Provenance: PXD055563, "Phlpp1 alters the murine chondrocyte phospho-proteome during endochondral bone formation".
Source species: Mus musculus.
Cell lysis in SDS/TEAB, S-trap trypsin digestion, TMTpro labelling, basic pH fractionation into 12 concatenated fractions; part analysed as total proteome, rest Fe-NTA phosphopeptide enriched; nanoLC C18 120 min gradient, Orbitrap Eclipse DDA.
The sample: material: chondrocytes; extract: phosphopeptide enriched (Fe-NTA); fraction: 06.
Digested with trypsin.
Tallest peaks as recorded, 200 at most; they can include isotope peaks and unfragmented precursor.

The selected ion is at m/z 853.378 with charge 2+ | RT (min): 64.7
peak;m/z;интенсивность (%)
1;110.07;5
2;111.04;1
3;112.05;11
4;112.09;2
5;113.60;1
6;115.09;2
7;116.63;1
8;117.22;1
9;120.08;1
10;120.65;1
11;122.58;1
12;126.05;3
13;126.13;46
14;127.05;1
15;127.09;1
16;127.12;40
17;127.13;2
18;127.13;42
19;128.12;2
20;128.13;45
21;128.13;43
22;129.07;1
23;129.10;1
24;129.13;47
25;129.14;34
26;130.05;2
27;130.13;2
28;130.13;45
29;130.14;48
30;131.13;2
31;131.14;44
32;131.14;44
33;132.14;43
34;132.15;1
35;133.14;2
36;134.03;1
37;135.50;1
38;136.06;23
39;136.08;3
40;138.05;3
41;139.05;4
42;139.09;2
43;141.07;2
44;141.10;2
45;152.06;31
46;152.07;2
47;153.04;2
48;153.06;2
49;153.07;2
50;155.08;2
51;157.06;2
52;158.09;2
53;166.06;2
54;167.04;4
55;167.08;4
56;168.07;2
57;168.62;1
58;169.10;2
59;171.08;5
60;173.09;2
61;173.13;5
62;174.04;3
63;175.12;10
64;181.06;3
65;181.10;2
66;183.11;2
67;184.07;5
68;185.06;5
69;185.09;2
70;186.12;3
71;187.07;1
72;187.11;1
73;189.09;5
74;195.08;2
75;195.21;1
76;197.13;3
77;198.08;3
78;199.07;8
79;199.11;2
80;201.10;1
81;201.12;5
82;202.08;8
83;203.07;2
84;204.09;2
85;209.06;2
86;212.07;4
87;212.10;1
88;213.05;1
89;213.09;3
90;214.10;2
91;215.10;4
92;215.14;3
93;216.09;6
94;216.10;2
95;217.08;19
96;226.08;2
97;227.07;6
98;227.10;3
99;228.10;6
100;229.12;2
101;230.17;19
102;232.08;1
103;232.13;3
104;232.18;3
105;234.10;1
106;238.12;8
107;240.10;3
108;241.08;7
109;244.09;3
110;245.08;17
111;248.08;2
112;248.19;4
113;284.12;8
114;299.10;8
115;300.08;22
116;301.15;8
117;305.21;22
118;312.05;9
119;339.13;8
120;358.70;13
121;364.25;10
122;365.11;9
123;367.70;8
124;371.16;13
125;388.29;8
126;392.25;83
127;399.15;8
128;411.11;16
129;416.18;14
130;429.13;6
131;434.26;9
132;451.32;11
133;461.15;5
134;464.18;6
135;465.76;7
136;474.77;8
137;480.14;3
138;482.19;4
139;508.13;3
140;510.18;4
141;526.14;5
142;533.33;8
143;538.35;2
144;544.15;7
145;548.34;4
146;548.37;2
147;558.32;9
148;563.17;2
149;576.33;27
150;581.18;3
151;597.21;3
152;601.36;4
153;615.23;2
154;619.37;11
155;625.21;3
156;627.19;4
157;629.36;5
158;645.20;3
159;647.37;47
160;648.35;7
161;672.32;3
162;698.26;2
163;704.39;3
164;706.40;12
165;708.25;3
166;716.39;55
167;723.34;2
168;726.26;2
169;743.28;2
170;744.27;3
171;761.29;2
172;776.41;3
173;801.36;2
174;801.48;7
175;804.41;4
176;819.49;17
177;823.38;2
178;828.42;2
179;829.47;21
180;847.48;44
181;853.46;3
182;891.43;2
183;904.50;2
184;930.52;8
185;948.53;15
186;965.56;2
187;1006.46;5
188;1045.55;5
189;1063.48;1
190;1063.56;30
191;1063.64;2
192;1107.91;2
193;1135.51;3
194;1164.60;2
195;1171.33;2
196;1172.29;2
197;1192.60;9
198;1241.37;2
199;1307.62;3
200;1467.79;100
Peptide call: (+304.21)-SPSASITDEDS(+79.97)NV - confident
Monoisotopic mass: 1704.7416 Da
Intensity explained: 56%
Backbone bonds with an ion: 9 of 12
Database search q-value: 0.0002
Protein match: Liprin-beta-1 (Ppfibp1, Q8C8U0)
Protein's organism: Mus musculus
Observed mass: 1704.741 Da
Annotated peaks: {"126.13": "tag reporter", "127.12": "tag reporter", "127.13": "tag reporter", "127.13": "tag reporter", "128.12": "tag reporter", "128.13": "tag reporter", "128.13": "tag reporter", "129.13": "tag reporter", "129.14": "tag reporter", "130.13": "tag reporter", "130.13": "tag reporter", "130.14": "tag reporter", "131.13": "tag reporter", "131.14": "tag reporter", "131.14": "tag reporter", "132.14": "tag reporter", "132.15": "tag reporter", "133.14": "tag reporter", "215.10": "y2-17", "232.13": "y2", "301.15": "y3-98", "305.21": "whole tag", "364.25": "a1", "392.25": "b1", "416.18": "y4-98", "461.15": "internal TDED", "548.34": "a3", "558.32": "b3-18", "576.33": "b3", "619.37": "a4", "629.36": "b4-18", "647.37": "b4", "716.39": "b5-18", "761.29": "y7-98", "819.49": "a6", "829.47": "b6-18", "847.48": "b6", "930.52": "b7-18", "948.53": "b7", "1045.55": "b8-18", "1063.56": "b8", "1164.60": "a9", "1192.60": "b9", "1307.62": "b10"}